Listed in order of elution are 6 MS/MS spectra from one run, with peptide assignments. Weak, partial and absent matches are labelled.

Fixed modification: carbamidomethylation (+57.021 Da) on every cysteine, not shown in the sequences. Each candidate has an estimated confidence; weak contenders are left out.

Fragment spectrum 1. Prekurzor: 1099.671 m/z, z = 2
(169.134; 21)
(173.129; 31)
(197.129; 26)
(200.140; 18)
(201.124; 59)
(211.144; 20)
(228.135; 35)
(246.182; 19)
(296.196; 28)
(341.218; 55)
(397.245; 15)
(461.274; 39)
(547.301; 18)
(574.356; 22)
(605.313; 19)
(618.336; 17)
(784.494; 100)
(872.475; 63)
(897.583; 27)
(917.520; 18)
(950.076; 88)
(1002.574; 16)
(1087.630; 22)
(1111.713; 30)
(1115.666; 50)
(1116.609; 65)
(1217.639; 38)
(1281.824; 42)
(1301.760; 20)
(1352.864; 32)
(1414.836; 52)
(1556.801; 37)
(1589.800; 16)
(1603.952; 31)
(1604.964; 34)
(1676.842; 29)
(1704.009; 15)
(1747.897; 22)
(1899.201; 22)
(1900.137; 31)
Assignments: 246.182: y2; 461.274: y4; 574.356: y5; 784.494: y7; 897.583: y8; 1111.713: y10; 1281.824: y12; 1352.864: y13; 1603.952: y16; 950.076: y19²⁺; 201.124: b2; 397.245: b4; 917.520: b10; 1087.630: b12; 1301.760: b14; 1414.836: b15; 173.129: a2; 169.134: VP-CO internal; 197.129: VP internal; 200.140: QV-CO internal; 211.144: IP internal; 228.135: QV internal; 296.196: VVP internal; 547.301: PVVGGH internal; 1604.964: y16 M+1
Peptide call: TVVPVVGGHAGITIIPLLSQVK [99%]
Elemental formula: C102H176N26O27
Calculated mass: 2197.3198 Da

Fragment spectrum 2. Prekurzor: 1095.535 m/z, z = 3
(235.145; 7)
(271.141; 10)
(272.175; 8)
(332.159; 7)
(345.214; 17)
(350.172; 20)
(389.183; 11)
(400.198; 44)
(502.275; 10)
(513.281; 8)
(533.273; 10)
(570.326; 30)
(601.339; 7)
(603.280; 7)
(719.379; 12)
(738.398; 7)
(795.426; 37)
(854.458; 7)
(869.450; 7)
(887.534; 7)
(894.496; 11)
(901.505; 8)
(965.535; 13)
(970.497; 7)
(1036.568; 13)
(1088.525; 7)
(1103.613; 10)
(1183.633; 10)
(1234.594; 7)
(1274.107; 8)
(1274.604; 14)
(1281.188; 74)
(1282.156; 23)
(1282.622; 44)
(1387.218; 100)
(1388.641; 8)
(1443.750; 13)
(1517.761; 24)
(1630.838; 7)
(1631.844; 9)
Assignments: 345.214: y3; 570.326: y6; 869.450: y11; 970.497: y12; 1388.641: y16
Peptide call: AASVNGTVLPENWWEQLDDSTTGGGGAPGAPTK at M+1 [45%]; else AASVN[+0.9840]GTVLPENWWEQLDDSTTGGGGAPGAPTK [10%]
The 1 Da shift has two readings: isotope or deamidation.

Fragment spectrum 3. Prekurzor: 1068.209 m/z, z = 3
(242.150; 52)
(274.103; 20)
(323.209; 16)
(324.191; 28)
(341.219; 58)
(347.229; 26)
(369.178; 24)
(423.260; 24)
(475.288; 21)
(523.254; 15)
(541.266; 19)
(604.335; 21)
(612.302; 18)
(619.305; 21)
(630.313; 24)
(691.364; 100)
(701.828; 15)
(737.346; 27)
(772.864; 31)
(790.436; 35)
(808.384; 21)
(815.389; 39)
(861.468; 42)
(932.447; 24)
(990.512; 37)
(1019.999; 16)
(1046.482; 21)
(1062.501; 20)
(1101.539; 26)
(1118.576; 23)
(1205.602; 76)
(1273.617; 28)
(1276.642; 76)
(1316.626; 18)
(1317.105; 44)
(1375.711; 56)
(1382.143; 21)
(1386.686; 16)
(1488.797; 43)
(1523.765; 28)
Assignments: 347.229: y3; 475.288: y4; 604.335: y5; 691.364: y6; 790.436: y7; 861.468: y8; 990.512: y9; 1118.576: y10; 1205.602: y11; 1276.642: y12; 1375.711: y13; 1488.797: y14; 274.103: b3; 630.313: b7; 815.389: b9; 1101.539: y10-NH3; 369.178: b4-H2O; 541.266: b6-H2O; 612.302: b7-H2O; 242.150: AAV internal
Peptide call: DGTITAANASTLNDGAAAVIVASQEAVSEQSLK [90%]
Elemental formula: C133H224N38O53
Calculated mass: 3201.6001 Da

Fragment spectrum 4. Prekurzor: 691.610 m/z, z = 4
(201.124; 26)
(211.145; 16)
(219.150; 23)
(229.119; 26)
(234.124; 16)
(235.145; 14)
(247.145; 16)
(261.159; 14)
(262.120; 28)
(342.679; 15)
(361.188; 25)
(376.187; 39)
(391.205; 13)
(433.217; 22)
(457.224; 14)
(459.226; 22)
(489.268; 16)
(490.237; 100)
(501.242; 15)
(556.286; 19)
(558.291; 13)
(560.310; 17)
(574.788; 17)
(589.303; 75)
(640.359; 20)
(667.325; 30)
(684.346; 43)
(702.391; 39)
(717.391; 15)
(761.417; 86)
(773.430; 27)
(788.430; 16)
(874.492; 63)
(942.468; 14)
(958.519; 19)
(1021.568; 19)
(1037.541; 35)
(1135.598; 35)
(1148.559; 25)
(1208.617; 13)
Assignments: 433.217: y4; 490.237: y5; 589.303: y6; 702.391: y7; 773.430: y8; 1037.541: y10; 457.224: b4; 556.286: b5; 684.346: b6; 667.325: b6-NH3
Peptide call: WGVNVQPLSGSPANFAVYTAIVGSNGR at M+2 [90%]
Elemental formula: C124H189N35O37
Calculated mass: 2760.3984 Da

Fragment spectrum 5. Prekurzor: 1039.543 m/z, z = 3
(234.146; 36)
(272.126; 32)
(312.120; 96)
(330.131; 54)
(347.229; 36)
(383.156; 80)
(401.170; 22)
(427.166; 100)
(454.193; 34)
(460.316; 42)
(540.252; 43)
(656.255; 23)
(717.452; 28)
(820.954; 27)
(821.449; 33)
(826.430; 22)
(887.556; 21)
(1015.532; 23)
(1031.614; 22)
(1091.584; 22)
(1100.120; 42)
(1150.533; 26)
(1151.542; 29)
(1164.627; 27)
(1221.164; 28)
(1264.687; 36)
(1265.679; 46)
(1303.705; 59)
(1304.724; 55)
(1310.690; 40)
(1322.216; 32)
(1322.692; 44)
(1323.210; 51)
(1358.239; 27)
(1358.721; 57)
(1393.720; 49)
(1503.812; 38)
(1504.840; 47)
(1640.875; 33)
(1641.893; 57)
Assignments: 234.146: y2; 347.229: y3; 460.316: y4; 717.452: y7; 887.556: y9; 1031.614: y11; 1303.705: y15; 1503.812: y17; 1640.875: y18; 820.954: y18²⁺; 1100.120: y23²⁺; 1164.627: y24²⁺; 1221.164: y25²⁺; 1264.687: y26²⁺; 1322.216: y27²⁺; 330.131: b3; 401.170: b4; 1091.584: y23-NH3²⁺; 312.120: b3-H2O; 383.156: b4-H2O; 454.193: b5-H2O; 656.255: b7-H2O; 272.126: AEA internal; 821.449: y18²⁺ M+1
Peptide call: EAEAADSLEGFQLIHSLGGGTGSGLGSLLISK at M+2 [99%]
Elemental formula: C135H220N36O48
Calculated mass: 3113.5881 Da

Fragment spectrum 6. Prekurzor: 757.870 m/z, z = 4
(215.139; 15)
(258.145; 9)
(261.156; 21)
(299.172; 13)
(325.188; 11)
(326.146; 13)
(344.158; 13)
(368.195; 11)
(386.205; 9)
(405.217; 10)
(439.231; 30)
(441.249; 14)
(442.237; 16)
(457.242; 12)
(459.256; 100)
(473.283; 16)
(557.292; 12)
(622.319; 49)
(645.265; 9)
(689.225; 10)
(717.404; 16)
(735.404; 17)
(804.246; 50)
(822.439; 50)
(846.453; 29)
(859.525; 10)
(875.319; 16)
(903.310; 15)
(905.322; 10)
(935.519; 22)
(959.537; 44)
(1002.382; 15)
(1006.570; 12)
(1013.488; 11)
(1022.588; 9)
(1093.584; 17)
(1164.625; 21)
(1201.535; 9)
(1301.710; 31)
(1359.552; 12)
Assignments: 261.156: y2; 459.256: y4; 622.319: y5; 735.404: y6; 822.439: y7; 935.519: y8; 1006.570: y9; 1093.584: y10; 1164.625: y11; 299.172: b3; 386.205: b4; 457.242: b5; 1359.552: b14; 441.249: y4-H2O; 442.237: y4-NH3; 717.404: y6-H2O; 368.195: b4-H2O; 439.231: b5-H2O; 258.145: SAV internal; 405.217: VFSA internal
Peptide call: AINSAPSDGGCDDVVFSAVASALSLYPTNK at M+2 [90%]
Elemental formula: C130H204N34O47S
Calculated mass: 3025.4339 Da

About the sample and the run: Digest: trypsin. Fragmentation used: HCD.